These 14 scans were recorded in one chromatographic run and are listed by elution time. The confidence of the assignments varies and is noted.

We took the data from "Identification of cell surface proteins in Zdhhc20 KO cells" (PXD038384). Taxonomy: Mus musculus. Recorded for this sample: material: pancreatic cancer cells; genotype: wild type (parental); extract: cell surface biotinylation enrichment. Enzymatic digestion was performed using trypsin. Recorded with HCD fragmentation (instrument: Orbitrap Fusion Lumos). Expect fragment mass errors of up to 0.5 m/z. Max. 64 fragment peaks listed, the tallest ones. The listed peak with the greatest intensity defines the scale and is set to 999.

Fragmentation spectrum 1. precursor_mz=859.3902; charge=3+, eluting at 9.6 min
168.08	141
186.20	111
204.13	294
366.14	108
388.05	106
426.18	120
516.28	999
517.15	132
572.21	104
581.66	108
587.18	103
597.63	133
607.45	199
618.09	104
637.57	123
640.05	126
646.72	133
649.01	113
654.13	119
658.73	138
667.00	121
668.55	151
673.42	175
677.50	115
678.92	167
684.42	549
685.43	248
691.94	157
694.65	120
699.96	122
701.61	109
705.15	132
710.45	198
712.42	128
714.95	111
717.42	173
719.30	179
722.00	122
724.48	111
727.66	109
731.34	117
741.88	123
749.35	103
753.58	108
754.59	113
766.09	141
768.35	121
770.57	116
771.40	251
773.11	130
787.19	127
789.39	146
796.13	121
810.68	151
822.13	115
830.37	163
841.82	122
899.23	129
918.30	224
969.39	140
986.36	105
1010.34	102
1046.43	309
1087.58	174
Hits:
  TDGKEEEEQPSTSATQSSPAPGQSK - 90%
Assigned peaks: y5 at 516.28; y7 at 684.42; b9 at 1046.43; y8 at 771.40; y7 M+1 at 685.43; b8 at 918.30; y11 at 1087.58; y15^2 at 717.42; y17^2 at 830.37; b7 at 789.39; y16^2 at 766.09; y5 M+1 at 517.15; b15^2 at 796.13; y10 or b19-18^2 at 986.36; b10^2 at 572.21; y6 at 587.18

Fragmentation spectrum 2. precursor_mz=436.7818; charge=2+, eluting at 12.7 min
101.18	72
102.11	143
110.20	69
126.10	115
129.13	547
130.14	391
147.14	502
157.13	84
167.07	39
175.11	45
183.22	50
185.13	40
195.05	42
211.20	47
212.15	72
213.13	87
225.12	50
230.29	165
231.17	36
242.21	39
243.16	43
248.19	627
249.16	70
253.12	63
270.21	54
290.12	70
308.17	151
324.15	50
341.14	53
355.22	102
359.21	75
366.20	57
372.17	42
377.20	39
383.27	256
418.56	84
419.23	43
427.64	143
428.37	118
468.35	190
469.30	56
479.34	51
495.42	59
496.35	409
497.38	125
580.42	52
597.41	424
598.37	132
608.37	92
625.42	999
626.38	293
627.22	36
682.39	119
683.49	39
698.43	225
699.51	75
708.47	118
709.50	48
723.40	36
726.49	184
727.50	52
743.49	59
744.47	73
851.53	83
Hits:
  RIIIETK - 99%
Assigned peaks: b5 at 625.42; y2 at 248.19; a1 or y1-18 at 129.13; y1 at 147.14; b4 at 496.35; b5 M+1 at 626.38; b3 at 383.27; y6-18 or a6 at 698.43; a4 at 468.35; b6 at 726.49; p-18^2 at 427.64; b4 M+1 at 497.38; b6-18 at 708.47; a3 at 355.22; b5-17 at 608.37; y3-18 at 359.21; b2-17 at 253.12; b3-17 at 366.20; b2 at 270.21; b6 M+1 at 727.50; b4-17 at 479.34; y3 at 377.20; a2 at 242.21

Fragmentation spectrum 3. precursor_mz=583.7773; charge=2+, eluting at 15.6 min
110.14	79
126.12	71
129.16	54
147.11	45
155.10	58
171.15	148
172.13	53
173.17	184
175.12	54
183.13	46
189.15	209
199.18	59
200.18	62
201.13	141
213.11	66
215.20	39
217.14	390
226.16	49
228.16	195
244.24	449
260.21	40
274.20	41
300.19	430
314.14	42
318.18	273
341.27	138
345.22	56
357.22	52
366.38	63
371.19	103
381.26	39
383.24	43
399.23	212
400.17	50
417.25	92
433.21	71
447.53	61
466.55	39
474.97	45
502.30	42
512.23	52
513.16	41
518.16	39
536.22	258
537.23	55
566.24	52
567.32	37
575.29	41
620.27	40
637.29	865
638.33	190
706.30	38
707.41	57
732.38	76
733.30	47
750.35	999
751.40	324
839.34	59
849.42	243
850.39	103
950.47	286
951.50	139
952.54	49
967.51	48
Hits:
  SETVLTCSNGR - 99%
Assigned peaks: y7 at 750.35; y6 at 637.29; b3-18 at 300.19; b2 at 217.14; y7 M+1 at 751.40; y9 at 950.47; b3 at 318.18; y5 at 536.22; y8 at 849.42; b4-18 at 399.23; a2 at 189.15; y6 M+1 at 638.33; y9 M+1 at 951.50; y8 M+1 at 850.39; b4 at 417.25; y7-18 at 732.38; y4 at 433.21; b2-18 at 199.18; y5 M+1 at 537.23; y1 at 175.12; b5-18 at 512.23; a5 at 502.30; y6-17 at 620.27; y5-18 at 518.16; y2-17 at 215.20; a7 at 706.30

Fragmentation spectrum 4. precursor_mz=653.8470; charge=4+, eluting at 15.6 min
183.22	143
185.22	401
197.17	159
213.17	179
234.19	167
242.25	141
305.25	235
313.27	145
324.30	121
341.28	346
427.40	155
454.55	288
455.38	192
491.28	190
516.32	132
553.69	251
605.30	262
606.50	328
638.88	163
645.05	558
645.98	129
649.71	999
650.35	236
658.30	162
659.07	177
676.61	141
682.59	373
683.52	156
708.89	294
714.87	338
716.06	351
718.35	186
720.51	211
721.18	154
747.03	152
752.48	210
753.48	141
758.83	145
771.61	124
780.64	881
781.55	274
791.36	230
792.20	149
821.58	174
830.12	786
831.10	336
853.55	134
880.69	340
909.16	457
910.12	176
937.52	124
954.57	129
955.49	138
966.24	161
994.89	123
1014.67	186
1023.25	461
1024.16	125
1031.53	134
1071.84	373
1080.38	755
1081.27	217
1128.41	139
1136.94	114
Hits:
  KLVINGGNGTVEDRKPSELNGEASK - 99%
Assigned peaks: y14^2 at 780.64; y15^2 at 830.12; y21^2 at 1080.38; y20^2 at 1023.25; y17^2 at 909.16; y20^3 or b7 at 682.59; y13^2 at 716.06; b3 at 341.28; y16^2 at 880.69; y17^3 at 606.50; y6 at 605.30; y3 at 305.25; b15^2 or y23^3 at 791.36; y5 at 491.28; y7 at 718.35; y2 at 234.19; y18^2 at 966.24; b9^2 at 427.40; a3 or b6^2 at 313.27; b2 at 242.25; y10 at 1031.53; b9 at 853.55; y10^2 at 516.32; b10 at 954.57; y14-18^2 at 771.61; b10-17 at 937.52; y19^2 at 994.89; b3-17 at 324.30; y22^2 at 1136.94

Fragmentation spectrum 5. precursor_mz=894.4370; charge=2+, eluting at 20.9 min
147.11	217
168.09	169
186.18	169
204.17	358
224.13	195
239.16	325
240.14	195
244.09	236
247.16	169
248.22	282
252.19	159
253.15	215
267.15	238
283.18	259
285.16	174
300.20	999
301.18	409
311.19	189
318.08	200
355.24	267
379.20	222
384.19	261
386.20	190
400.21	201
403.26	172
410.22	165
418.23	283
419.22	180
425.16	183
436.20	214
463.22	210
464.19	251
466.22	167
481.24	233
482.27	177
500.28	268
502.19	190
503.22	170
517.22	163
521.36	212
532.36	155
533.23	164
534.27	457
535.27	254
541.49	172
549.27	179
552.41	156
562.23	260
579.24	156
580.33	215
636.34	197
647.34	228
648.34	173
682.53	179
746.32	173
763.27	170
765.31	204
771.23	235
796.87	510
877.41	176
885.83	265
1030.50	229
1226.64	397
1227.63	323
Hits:
  FYNHPVHFVFHDTK - 99%
Assigned peaks: a4 at 534.27; y10 at 1226.64; y10 M+1 at 1227.63; y2 at 248.22; y4 at 500.28; b4 at 562.23; a2 at 283.18; y8 at 1030.50; y5 at 647.34; y1 at 147.11; b2 at 311.19; b3 at 425.16; y11^2 at 682.53; b7-18 at 877.41; y6 at 746.32

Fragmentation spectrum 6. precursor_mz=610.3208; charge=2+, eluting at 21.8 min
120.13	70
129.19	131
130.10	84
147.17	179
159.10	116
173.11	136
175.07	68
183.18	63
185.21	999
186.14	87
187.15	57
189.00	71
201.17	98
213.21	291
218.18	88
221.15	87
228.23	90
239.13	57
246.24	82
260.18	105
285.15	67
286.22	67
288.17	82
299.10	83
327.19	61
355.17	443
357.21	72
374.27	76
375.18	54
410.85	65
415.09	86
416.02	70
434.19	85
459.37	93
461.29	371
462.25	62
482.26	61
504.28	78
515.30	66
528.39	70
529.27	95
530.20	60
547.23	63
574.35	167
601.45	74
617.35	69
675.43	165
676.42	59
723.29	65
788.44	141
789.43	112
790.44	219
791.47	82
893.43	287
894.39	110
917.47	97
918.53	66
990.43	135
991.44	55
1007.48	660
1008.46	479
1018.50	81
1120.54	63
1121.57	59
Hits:
  VLNCDTISQVK - 99%
Assigned peaks: a2 at 185.21; y9 at 1007.48; y9 M+1 at 1008.46; y4 at 461.29; b2 at 213.21; y8 at 893.43; y7 at 790.44; y1 at 147.17; y5 at 574.35; y6 at 675.43; y9-17 at 990.43; y1-18 at 129.19; y8 M+1 at 894.39; y2-18 at 228.23; a3 at 299.10; y5^2 at 288.17; y2 at 246.24; y7 M+1 at 791.47; y9^2 at 504.28; y3 at 374.27; p-18^2 at 601.45; y3-17 at 357.21; y10 at 1120.54; y4 M+1 at 462.25; b3 at 327.19; y6 M+1 at 676.42; y9-17 M+1 at 991.44

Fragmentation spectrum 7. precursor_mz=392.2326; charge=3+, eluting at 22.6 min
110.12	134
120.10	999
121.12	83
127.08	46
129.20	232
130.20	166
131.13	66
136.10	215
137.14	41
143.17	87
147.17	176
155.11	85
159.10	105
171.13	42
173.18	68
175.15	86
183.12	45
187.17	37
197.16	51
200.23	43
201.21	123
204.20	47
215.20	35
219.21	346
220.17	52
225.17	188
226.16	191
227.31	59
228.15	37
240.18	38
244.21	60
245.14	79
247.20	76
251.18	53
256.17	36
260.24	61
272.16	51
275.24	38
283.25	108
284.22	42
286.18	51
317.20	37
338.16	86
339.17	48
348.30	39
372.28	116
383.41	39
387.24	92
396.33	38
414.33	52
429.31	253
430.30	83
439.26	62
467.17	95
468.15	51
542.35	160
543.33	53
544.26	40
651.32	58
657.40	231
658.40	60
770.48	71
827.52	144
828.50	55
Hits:
  FVTGLDIGPKK - 99%
Assigned peaks: immonium F at 120.10; a2 at 219.21; y4 at 429.31; y6 at 657.40; y1 at 147.17; y5 at 542.35; y8 at 827.52; y3 at 372.28; b4-18 at 387.24; y4 M+1 at 430.30; b2 at 247.20; y7 at 770.48; y6 M+1 at 658.40; y8 M+1 at 828.50; y5 M+1 at 543.33; y8^2 at 414.33; b3 at 348.30; y2 at 275.24; b6^2 at 317.20; y4^2 at 215.20

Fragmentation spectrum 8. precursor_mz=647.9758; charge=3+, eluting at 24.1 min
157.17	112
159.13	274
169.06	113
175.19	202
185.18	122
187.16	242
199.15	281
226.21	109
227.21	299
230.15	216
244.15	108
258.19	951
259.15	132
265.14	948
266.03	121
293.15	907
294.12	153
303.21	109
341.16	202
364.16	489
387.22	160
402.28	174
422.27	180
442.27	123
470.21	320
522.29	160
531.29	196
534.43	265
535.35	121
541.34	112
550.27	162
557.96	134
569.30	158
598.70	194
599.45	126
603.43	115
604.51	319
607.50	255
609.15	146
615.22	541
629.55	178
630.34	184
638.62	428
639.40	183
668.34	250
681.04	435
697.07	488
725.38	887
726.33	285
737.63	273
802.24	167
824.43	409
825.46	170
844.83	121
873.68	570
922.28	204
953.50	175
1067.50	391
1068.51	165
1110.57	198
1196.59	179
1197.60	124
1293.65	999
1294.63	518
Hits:
  YEAWVPENEVGHEVQR - 99%
Assigned peaks: y11 at 1293.65; a2 at 265.14; b2 at 293.15; y6 at 725.38; y11 M+1 at 1294.63; b3 at 364.16; y12^2 at 697.07; y7 at 824.43; y9 at 1067.50; y6 M+1 at 726.33; immonium W at 159.13; y9^2 at 534.43; y5 at 668.34; y1 at 175.19; y4 at 531.29; y10^2 at 598.70; y10 at 1196.59; y8 at 953.50; y3 at 402.28; y9 M+1 at 1068.51; b4 at 550.27; b10^2 at 609.15; y10 M+1 at 1197.60; y1-18 at 157.17; y2 at 303.21

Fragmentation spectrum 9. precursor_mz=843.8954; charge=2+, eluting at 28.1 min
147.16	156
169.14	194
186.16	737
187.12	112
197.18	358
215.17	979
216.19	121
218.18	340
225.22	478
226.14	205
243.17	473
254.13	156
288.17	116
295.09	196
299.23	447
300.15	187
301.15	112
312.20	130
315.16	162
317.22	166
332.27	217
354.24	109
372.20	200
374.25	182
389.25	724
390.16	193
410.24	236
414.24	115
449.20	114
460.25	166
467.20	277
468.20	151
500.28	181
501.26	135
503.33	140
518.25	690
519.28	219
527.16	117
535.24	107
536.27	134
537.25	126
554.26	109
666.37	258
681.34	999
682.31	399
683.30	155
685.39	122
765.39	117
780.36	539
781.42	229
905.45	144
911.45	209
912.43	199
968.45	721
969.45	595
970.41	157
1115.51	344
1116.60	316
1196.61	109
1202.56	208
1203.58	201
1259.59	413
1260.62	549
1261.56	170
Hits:
  ELGQGSFGMVYEGNAK - 99%
Assigned peaks: y6 at 681.34; a2 at 215.17; y4 at 389.25; y9 at 968.45; y5 at 518.25; y7 at 780.36; b2-18 at 225.22; b2 at 243.17; y12 at 1259.59; y6 M+1 at 682.31; y10 at 1115.51; y2 at 218.18; b5-18 at 467.20; b4-18 at 410.24; y7 M+1 at 781.42; y5 M+1 at 519.28; y3 at 332.27; y8 at 911.45; y11 at 1202.56; y4-17 at 372.20; y4 M+1 at 390.16; b3 at 300.15; y5-18 at 500.28; y3-17 at 315.16; y1 at 147.16; b6-18 at 554.26

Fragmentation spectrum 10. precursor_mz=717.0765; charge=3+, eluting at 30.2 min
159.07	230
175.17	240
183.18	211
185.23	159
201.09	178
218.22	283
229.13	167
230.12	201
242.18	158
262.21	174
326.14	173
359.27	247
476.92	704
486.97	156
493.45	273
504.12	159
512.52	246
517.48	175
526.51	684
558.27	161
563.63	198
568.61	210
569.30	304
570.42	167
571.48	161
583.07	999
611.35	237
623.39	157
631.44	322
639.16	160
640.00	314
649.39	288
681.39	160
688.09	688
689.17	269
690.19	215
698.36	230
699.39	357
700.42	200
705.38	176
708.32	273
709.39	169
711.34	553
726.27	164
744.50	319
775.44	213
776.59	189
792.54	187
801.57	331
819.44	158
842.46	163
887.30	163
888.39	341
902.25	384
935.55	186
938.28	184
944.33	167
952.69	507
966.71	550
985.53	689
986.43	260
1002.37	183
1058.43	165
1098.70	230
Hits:
  RRVNSLPEVLPILNSNEAK - 99%
Assigned peaks: b10^2 at 583.07; b8^2 at 476.92; y9 at 985.53; b12^2 at 688.09; b9^2 or b4 at 526.51; p-18^3 at 711.34; b17^2 at 966.71; b8 at 952.69; b16^2 at 902.25; y8 at 888.39; b14^2 at 801.57; b11^2 at 631.44; b13^2 at 744.50; y2 at 218.22; y9^2 at 493.45; y9 M+1 at 986.43; y10 at 1098.70; y7 at 775.44; b14-18^2 at 792.54; b8-17 at 935.55; b18^2 at 1002.37; y2-17 at 201.09; b9-18^2 at 517.48

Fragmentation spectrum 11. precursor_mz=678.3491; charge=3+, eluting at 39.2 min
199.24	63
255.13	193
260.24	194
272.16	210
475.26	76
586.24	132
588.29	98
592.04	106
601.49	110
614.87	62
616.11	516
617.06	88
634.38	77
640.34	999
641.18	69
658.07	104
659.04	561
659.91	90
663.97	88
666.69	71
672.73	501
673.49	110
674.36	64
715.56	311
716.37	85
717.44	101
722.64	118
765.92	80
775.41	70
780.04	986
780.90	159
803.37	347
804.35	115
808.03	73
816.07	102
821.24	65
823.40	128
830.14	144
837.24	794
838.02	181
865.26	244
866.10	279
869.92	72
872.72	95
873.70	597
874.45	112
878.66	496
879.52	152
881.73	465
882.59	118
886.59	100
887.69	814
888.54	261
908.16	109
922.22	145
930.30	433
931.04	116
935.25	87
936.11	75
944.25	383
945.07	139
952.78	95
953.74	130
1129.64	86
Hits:
  DRPSFAELREDLENTLK - 99%
Assigned peaks: y16^3 at 640.34; b13^2 at 780.04; b15^2 at 887.69; b14^2 at 837.24; b11^2 at 659.04; y10^2 at 616.11; p-18^3 at 672.73; b15-18^2 at 878.66; y15^2 at 881.73; b16^2 at 944.25; b7 at 803.37; b12^2 at 715.56; b2 at 272.16; y2 at 260.24; b2-17 at 255.13; b7 M+1 at 804.35; b10^2 at 601.49; y6 at 717.44; y15^3 at 588.29; y4 at 475.26; a7 at 775.41

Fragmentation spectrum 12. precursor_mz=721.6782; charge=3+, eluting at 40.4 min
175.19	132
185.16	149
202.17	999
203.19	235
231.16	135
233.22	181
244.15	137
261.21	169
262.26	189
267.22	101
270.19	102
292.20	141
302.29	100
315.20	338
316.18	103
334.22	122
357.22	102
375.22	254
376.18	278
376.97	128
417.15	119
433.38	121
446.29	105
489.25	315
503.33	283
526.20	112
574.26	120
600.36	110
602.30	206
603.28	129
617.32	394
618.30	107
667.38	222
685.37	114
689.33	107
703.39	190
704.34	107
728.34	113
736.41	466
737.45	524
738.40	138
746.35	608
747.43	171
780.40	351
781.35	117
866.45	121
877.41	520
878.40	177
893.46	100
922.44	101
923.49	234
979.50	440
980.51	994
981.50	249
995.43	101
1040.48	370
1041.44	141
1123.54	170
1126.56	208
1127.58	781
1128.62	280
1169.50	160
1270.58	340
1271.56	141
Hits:
  YKPM[+15.9949]MIITEYMENGALDK - 55%
  YKPMM[+15.9949]IITEYMENGALDK - 45%
Localization is not certain.
Assigned peaks for the leading candidate: y7 at 746.35; y8 at 877.41; y6 at 617.32; y9 at 1040.48; b6 at 780.40; y11 at 1270.58; y5 at 503.33; y3 at 375.22; b5 or y17^3 at 667.38; y2 at 262.26; y8 M+1 at 878.40; y7 M+1 at 747.43; b9 at 1123.54; y10 at 1169.50; y9 M+1 at 1041.44; b2 at 292.20; y11 M+1 at 1271.56; y2-18 at 244.15; b5^2 at 334.22; b6 M+1 at 781.35; y7-18 at 728.34; y6 M+1 at 618.30; y4 at 446.29; y3-18 at 357.22; b7 at 893.46

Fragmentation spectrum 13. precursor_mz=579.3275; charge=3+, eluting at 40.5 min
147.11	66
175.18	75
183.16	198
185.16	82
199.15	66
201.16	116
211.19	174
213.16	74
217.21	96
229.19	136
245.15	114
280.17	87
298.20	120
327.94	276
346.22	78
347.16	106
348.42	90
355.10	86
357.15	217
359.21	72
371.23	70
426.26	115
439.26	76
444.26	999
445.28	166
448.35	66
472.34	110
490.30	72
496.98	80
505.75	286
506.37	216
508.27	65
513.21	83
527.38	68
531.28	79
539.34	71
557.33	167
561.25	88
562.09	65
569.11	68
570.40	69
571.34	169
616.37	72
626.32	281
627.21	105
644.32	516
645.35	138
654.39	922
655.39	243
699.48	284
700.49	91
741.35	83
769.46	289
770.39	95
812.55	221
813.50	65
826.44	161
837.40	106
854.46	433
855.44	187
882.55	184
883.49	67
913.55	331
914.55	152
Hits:
  IPMTNSPLLDPLPSLK - 99%
Assigned peaks: y4 at 444.26; y6 at 654.39; b6 at 644.32; b8 at 854.46; y7 at 769.46; b6-18 at 626.32; y6^2 at 327.94; y6 M+1 at 655.39; a2 at 183.16; b8 M+1 at 855.44; y8 at 882.55; b2 at 211.19; y5 or b5 at 557.33; y4 M+1 at 445.28; b6 M+1 at 645.35; y4-18 or b4-17 at 426.26; y3 at 347.16; b6-18 M+1 at 627.21; y7 M+1 at 770.39; b7 at 741.35; a6 at 616.37; y8 M+1 at 883.49; y1 at 147.11

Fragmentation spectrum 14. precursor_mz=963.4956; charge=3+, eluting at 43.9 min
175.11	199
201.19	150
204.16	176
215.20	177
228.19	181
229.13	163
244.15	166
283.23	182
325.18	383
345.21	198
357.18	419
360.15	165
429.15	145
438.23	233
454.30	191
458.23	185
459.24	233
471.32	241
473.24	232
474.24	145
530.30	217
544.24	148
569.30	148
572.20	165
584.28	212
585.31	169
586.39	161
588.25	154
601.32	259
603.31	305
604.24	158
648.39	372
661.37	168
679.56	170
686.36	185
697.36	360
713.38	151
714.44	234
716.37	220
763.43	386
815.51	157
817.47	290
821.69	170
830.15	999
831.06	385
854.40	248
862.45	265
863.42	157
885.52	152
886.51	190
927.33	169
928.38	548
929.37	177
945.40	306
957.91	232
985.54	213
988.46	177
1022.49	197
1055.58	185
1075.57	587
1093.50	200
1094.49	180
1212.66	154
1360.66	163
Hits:
  NPLLYLTGIQTDQAGDISCTAEINPLK - 99%
Assigned peaks: y10 at 1075.57; y3 at 357.18; b3 at 325.18; b6-17 at 697.36; b5 at 601.32; b8-18 at 854.40; y4 at 471.32; b6 at 714.44; b4 at 438.23; y14^2 at 716.37; b9 at 985.54; y5 or b5-17 at 584.28; a6 at 686.36; y9 at 988.46; y13 at 1360.66; b7 at 815.51; y8 at 885.52; y6 at 713.38